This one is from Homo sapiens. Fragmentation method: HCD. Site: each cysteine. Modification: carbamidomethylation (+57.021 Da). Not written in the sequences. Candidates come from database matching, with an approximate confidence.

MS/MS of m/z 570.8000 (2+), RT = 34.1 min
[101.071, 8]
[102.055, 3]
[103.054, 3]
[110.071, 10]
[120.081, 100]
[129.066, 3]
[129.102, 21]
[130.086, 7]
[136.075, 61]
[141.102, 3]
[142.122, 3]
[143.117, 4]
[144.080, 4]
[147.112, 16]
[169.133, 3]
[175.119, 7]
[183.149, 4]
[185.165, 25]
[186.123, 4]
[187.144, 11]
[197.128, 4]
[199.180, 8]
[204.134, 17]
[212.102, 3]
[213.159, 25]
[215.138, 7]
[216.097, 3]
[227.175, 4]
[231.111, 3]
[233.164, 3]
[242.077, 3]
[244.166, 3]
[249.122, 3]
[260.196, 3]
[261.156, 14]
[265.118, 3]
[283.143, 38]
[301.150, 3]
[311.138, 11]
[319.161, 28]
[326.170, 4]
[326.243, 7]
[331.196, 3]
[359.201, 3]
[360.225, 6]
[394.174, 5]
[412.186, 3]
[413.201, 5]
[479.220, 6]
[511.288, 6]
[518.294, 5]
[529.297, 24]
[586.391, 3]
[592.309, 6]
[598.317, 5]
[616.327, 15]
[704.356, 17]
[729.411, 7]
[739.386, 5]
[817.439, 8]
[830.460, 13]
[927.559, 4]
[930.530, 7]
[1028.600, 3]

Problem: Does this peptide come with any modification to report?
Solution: Reportable modification: yes; deamidation on N8.

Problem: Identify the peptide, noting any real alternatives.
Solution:
#1 FYTLSPIN(deam)GK | very strong, 99%

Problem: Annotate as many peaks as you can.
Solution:
| m/z | ion |
|---|---|
| 120.08 | imm. F |
| 129.10 | y1-H2O |
| 130.09 | y1-NH3 |
| 136.08 | imm. Y |
| 147.11 | y1 |
| 186.12 | y2-H2O |
| 187.14 | int TL-CO |
| 197.13 | int TL-H2O |
| 204.13 | y2 |
| 215.14 | int TL |
| 265.12 | int YT |
| 283.14 | a2 |
| 301.15 | y3-H2O |
| 311.14 | b2 |
| 319.16 | y3 |
| 326.17 | int PIN(deam) |
| 394.17 | b3-H2O |
| 412.19 | b3 |
| 413.20 | int SPIN(deam) |
| 529.30 | y5 |
| 598.32 | y6-H2O |
| 616.33 | y6 |
| 729.41 | y7 |
| 830.46 | y8 |